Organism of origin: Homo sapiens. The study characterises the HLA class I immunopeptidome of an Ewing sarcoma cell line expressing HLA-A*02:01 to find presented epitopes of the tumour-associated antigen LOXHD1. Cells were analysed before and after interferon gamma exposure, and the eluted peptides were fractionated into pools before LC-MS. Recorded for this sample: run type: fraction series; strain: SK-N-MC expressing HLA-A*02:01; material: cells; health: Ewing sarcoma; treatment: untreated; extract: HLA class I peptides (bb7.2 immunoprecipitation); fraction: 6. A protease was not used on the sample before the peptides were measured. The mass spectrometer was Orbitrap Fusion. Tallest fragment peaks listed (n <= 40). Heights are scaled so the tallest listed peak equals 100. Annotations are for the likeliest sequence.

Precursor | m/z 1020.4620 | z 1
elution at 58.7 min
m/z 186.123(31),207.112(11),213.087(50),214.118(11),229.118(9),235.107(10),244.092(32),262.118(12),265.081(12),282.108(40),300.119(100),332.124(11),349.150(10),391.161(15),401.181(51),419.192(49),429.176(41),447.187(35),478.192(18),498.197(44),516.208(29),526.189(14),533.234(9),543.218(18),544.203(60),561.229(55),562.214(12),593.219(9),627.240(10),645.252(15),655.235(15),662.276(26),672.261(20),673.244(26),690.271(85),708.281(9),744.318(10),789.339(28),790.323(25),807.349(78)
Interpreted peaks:
y7	807.35
b2	214.12
y2-H2O	229.12
y7-H2O	789.34
y7-NH3	790.32
a2	186.12
Leading candidate: NVPDSFNEV [60%]